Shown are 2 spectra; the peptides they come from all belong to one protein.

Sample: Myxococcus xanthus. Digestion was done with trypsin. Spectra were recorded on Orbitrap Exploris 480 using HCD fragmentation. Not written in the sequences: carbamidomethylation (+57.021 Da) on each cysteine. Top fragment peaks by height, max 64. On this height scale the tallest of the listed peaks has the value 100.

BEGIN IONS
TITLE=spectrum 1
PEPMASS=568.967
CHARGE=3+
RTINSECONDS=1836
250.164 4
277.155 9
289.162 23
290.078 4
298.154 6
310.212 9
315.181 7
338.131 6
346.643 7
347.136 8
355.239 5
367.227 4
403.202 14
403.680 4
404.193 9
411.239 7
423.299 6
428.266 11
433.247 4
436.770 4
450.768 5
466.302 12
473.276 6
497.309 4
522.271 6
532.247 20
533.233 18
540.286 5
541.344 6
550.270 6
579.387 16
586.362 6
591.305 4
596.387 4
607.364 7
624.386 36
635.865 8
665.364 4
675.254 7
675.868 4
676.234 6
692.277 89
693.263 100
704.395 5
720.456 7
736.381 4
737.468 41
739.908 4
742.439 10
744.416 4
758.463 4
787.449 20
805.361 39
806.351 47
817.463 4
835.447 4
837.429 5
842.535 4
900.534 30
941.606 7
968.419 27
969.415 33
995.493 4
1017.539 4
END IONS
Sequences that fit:
1. WKLPVIYICENNR [confident, 99%]
Fragment assignments: 692.277 y5, 737.468 b6, 805.361 y6, 624.386 b5, 969.415 y7+i, 900.534 b7, 968.419 y7, 289.162 y2, 532.247 y4, 403.202 y3, 428.266 b3, 310.212 int. LPV, 277.155 int. IY, 346.643 y5^2, 675.254 y5-NH3, 607.364 b5-NH3, 411.239 b3-NH3, 315.181 b2, 473.276 int. PVIY, 423.299 int. LPVI, 550.270 int. IYIC, 338.131 y5-NH3^2, 586.362 int. PVIYI, 298.154 b2-NH3, 450.768 b7^2, 290.078 int. CE, 596.387 a5

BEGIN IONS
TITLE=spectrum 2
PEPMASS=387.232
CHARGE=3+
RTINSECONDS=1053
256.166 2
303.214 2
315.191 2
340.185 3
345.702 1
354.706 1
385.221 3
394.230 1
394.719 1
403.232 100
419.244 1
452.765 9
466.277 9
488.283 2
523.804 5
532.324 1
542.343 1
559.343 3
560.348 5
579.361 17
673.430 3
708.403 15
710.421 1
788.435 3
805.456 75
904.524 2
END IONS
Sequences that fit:
1. IAAVPEIYKR [confident, 99%]
Fragment assignments: 403.232 y6^2, 805.456 y6, 579.361 y4, 708.403 y5, 466.277 y3, 452.765 y7^2, 523.804 y9^2, 340.185 int. PEI, 788.435 y6-NH3, 256.166 b3, 488.283 y8^2, 904.524 y7, 303.214 y2, 345.702 y5-H2O^2, 394.230 y6-H2O^2, 354.706 y5^2, 394.719 y6-NH3^2

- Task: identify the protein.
  Pyruvate dehydrogenase E1 component subunit alpha (pdhA, A0AAE6FZ56).

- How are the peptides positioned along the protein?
  WKLPVIYICENNR (181-193), IAAVPEIYKR (203-212).

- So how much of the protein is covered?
  6% (23 of 389 residues).